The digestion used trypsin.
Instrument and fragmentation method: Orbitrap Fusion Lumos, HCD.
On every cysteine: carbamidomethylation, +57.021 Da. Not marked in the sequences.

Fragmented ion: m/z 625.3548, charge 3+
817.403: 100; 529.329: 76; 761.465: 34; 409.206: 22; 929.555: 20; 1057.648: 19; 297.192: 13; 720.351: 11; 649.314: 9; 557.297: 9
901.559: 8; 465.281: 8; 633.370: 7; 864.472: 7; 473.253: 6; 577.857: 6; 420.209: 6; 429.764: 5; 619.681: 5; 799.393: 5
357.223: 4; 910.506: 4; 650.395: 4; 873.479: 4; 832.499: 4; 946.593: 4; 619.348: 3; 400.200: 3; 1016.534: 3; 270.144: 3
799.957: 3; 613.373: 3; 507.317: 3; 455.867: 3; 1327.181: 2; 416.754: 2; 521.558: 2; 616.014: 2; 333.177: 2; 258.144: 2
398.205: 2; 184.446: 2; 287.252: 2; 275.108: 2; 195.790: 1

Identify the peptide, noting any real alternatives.
TVRIYKPAKPATQSGEK
Confidence in the match: very high

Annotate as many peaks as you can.
258.144 y2-18
270.144 int. PAT
297.192 int. KPA
333.177 y3
357.223 b3
398.205 int. PATQ
400.200 y8-18(2+)
409.206 y8(2+)
420.209 y4
429.764 b7(2+)
465.281 b8(2+)
473.253 y9(2+)
529.329 b9(2+)
557.297 y11(2+)
577.857 b10(2+)
613.373 b11(2+)
619.348 parent-18(3+)
619.681 parent-17(3+)
633.370 b5
649.314 y6
720.351 y7
761.465 b6
799.393 y8-18
799.957 b15(2+)
817.403 y8
864.472 b16(2+)
901.559 a8
929.555 b8
1016.534 y10
1057.648 b9

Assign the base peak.
m/z 817.403 is labelled y8, which refers to the last 8 residues (PATQSGEK), charge 1+.

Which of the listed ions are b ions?
b3, b5, b6, b7, b8, b9, b10, b11, b15 and b16.

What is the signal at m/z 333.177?
At m/z 333.177 the ion is y3, which denotes the last 3 residues (GEK), charge 1+.

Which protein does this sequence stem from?
NADH dehydrogenase [ubiquinone] iron-sulfur protein 4, mitochondrial (CTHT_0039340, G0S3Y7, Chaetomium thermophilum), residues 106 to 122.